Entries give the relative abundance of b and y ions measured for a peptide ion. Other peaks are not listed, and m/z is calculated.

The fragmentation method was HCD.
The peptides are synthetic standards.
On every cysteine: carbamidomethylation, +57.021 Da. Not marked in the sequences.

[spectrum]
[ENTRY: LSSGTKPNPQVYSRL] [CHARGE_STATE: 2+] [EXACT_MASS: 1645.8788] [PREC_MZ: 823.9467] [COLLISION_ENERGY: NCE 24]
m/z	RA	Ion
288.203	2	y2
375.235	4	y3
446.225	11	b5
538.298	14	y4
574.320	27	b6
601.338	14	y10++
637.367	4	y5
651.862	3	y11++
680.373	7	y12++
723.889	18	y13++
758.399	15	b14++
767.405	40	y14++
785.415	10	b8
862.478	18	y7
976.521	5	y8
1073.574	100	y9
1109.595	8	b11
1201.669	5	y10
1272.658	5	b12

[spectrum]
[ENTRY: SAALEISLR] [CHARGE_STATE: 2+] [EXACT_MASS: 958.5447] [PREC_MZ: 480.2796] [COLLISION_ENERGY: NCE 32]
m/z	RA	Ion
159.076	66	b2
175.119	12	y1
230.114	56	b3
288.203	4	y2
343.198	5	b4
365.727	3	y6++
375.235	23	y3
472.240	3	b5
488.319	54	y4
617.362	100	y5
730.446	54	y6
801.483	60	y7
872.520	2	y8

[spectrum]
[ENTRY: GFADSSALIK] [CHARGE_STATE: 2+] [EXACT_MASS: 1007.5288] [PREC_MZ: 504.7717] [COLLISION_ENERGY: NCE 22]
m/z	RA	Ion
147.113	5	y1
205.097	51	b2
260.197	3	y2
276.134	16	b3
373.281	1	y3
391.161	5	b4
402.727	5	y8++
444.318	2	y4
476.261	6	y9++
478.193	2	b5
531.350	5	y5
618.382	16	y6
733.409	41	y7
749.346	2	b8
804.446	100	y8
862.430	2	b9

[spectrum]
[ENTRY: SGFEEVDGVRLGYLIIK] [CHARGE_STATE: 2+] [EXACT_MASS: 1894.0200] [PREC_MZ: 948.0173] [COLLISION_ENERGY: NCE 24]
m/z	RA	Ion
147.113	49	y1
260.197	80	y2
373.281	25	y3
550.214	25	b5
566.366	11	y10++
649.283	15	b6
673.414	17	y12++
705.338	56	b13++
761.880	100	b14++
764.310	74	b7
818.422	74	b15++
874.965	21	b16++
875.991	21	y15++
975.635	16	y8
1131.725	93	y10
1246.752	23	y11
1345.820	16	y12
1409.670	21	b13
1522.754	44	b14
1635.838	98	b15
1748.922	38	b16

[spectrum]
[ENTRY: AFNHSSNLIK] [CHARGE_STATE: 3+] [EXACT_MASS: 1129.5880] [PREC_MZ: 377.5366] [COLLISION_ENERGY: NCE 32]
m/z	RA	Ion
147.113	100	y1
219.113	9	b2
260.197	40	y2
373.281	9	y3
399.727	50	y7++
456.749	24	y8++
487.324	5	y4
530.283	11	y9++
557.247	3	b5
574.356	13	y5
644.279	1	b6
661.388	42	y6
758.322	6	b7
798.447	13	y7
912.490	1	y8